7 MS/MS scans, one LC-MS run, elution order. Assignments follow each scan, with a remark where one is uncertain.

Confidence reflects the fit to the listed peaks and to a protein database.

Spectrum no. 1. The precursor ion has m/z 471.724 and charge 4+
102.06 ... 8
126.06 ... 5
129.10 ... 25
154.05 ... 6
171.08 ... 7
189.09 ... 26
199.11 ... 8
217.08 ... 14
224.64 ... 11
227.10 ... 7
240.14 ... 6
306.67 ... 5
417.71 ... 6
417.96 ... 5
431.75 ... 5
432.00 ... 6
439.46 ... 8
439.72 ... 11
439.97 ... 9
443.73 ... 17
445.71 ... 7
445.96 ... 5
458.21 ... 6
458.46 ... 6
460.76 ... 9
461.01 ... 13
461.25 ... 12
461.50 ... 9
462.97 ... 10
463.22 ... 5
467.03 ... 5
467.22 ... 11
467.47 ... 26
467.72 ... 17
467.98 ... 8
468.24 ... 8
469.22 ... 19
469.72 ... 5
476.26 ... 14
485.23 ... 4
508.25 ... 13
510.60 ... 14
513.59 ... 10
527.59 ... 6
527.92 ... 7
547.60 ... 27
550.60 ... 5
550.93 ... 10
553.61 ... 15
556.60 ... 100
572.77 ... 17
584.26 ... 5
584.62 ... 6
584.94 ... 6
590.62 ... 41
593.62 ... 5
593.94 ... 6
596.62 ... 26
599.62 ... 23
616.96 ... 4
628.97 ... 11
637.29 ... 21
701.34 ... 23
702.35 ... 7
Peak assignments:
E immonium: 102.06
a2: 189.09
b2: 217.08
y13^4+: 417.71
y13^4+ 13C: 417.96
precursor-H2O^4+: 467.22
y7^2+: 469.22
y12^3+: 527.59
y12^3+ 13C: 527.92
y13^3+: 556.60
y14^3+: 599.62
Candidate sequences:
  SESKRETEYGPC(+57.02)RRE (probable, 90%)

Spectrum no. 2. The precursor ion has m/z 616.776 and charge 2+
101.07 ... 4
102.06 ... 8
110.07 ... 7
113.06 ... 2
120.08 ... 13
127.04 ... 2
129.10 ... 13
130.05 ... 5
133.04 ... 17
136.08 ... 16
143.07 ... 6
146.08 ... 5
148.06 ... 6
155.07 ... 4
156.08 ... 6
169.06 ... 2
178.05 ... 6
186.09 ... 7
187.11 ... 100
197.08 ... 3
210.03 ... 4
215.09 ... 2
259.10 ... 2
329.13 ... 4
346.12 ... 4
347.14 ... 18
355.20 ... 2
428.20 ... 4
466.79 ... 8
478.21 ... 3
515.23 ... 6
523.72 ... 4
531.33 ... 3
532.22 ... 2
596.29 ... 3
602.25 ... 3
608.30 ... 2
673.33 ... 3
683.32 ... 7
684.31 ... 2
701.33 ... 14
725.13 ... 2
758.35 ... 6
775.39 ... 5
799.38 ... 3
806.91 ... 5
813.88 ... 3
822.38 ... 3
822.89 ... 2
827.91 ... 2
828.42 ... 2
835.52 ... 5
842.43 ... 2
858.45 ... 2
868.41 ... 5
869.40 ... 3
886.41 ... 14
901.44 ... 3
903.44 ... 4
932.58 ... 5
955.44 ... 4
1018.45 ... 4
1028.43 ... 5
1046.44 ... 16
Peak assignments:
Q immonium: 101.07
C(cam) immonium: 133.04
internal GQ: 186.09
y2: 187.11
y3-H2O: 329.13
internal GQC(+57.02): 346.12
y3: 347.14
b4: 355.20
internal PGLC(+57.02): 428.20
b5: 515.23
y5: 532.22
a7: 673.33
b7-H2O: 683.32
b7: 701.33
b8: 758.35
b9-H2O: 868.41
b9: 886.41
a10: 1018.45
b10-H2O: 1028.43
b10: 1046.44
Candidate sequences:
  SPGLC(+57.02)SVGQC(+57.02)PA (confident, 99%)

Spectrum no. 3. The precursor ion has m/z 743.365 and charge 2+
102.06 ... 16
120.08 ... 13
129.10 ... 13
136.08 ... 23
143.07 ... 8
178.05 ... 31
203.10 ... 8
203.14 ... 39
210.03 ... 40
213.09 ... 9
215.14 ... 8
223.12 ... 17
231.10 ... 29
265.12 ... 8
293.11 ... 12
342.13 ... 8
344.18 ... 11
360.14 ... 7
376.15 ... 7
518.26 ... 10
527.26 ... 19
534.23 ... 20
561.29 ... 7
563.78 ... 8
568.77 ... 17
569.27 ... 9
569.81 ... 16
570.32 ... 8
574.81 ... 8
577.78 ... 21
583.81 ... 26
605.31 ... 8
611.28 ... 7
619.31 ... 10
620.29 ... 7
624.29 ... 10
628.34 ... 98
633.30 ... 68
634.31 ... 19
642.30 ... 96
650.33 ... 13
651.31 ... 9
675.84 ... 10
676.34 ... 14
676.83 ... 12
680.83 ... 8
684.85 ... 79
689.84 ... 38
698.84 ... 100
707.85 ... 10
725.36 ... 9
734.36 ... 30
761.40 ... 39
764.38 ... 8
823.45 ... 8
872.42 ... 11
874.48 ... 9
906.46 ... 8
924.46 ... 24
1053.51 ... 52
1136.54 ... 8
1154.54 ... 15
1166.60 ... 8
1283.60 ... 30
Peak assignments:
E immonium: 102.06
F immonium: 120.08
Y immonium: 136.08
internal ET-CO: 203.10
y2: 203.14
internal ET-H2O: 213.09
internal ET: 231.10
internal YE-CO: 265.12
internal YE: 293.11
internal ETE-H2O: 342.13
internal TEL: 344.18
internal ETE: 360.14
b8^2+: 527.26
b4: 534.23
b9-H2O^2+: 568.77
b9-NH3^2+: 569.27
b9^2+: 577.78
a5: 605.31
y10^2+: 628.34
b5: 633.30
b10^2+: 642.30
b11-H2O^2+: 689.84
b11^2+: 698.84
precursor-H2O^2+: 734.36
b6: 761.40
b7-H2O: 906.46
b7: 924.46
b8: 1053.51
b9-H2O: 1136.54
b9: 1154.54
b10: 1283.60
Candidate sequences:
  DDFRVKYETELA (confident, 99%)

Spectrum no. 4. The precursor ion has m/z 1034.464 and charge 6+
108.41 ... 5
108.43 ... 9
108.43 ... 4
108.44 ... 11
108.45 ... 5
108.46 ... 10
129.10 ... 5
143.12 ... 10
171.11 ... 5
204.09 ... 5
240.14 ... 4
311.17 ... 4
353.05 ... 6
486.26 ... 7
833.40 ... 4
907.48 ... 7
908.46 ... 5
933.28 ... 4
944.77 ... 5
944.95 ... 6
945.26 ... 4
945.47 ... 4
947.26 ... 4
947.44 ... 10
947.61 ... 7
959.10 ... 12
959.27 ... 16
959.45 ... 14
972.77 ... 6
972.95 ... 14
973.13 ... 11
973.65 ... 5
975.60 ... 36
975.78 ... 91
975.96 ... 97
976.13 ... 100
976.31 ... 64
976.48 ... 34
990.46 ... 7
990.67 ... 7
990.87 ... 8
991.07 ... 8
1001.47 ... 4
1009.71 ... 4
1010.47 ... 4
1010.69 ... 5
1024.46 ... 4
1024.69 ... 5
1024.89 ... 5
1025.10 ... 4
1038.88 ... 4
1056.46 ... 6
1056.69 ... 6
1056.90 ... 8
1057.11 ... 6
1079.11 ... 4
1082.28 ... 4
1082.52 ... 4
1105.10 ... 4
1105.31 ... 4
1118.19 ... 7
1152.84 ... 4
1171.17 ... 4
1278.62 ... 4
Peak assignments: no ion series assigned
Candidate sequences: no confident match

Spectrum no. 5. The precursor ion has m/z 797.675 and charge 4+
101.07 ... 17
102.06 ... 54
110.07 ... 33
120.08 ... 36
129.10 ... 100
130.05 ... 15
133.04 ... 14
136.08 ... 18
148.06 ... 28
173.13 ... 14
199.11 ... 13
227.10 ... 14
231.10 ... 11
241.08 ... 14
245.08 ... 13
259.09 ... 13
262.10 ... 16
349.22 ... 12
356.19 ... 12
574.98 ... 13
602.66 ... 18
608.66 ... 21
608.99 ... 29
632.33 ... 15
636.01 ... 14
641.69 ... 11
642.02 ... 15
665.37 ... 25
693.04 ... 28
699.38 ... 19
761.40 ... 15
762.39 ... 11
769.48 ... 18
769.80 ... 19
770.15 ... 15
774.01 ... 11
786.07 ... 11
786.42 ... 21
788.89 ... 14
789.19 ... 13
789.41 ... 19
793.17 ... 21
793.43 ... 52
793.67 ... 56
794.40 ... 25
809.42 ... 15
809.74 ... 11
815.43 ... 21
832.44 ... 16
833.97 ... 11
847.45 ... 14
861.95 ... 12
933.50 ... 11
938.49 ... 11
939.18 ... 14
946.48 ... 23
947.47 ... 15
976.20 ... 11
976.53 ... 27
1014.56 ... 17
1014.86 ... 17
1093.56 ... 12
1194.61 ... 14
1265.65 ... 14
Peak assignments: no ion series assigned
Candidate sequences: unknown

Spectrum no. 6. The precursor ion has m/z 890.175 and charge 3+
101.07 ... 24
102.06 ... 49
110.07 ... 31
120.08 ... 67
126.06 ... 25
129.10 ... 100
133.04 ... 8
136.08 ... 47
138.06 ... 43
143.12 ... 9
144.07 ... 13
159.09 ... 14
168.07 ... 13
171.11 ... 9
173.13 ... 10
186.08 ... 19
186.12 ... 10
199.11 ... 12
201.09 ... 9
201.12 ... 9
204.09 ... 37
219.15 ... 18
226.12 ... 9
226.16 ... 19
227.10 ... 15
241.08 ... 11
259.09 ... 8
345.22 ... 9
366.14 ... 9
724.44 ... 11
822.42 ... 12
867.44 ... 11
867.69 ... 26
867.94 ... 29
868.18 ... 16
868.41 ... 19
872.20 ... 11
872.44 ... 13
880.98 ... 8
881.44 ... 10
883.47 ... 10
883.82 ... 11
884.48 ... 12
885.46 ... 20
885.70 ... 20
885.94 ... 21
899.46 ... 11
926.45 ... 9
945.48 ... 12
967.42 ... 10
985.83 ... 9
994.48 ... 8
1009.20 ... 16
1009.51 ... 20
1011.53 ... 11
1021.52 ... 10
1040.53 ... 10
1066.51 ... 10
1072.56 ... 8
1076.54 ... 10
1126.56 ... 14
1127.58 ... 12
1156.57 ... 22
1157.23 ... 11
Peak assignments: no ion series assigned
Candidate sequences: no confident match

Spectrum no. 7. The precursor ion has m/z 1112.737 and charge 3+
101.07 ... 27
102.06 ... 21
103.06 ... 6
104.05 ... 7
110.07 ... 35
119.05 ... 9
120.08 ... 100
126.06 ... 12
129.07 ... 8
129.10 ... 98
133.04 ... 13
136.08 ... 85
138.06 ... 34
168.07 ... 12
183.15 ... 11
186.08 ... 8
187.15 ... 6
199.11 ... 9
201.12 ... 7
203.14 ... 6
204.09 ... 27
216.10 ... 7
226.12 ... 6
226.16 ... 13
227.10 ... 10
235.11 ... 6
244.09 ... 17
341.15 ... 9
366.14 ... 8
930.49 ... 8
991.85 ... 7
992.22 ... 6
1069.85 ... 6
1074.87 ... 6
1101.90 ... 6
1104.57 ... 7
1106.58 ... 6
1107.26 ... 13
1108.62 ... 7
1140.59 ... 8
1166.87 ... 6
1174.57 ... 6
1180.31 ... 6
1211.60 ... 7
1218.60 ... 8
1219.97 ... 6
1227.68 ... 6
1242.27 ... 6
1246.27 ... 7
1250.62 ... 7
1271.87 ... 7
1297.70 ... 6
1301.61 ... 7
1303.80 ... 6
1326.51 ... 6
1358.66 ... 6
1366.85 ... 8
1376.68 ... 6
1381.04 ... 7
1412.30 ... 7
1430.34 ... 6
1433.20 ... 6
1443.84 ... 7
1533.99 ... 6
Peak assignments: no ion series assigned
Candidate sequences: not identified

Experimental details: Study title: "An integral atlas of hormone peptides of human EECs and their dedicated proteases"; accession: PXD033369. Sampled organism(s): Homo sapiens. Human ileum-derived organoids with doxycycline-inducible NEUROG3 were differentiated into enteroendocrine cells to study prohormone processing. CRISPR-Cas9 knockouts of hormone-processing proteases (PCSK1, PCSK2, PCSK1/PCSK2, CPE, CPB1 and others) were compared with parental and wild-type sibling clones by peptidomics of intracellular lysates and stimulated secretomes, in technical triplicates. Lysates: urea lysis, methanol/chloroform peptide extraction; supernatants acidified. Reduction/alkylation, Oasis HLB SPE. Nano-LC C18 (Poroshell 50 cm), 95 min gradient, Orbitrap Exploris 480 DDA, stepped HCD. Sample conditions: genotype: wild type. Protease: none. Acquisition was done on Orbitrap Exploris 480.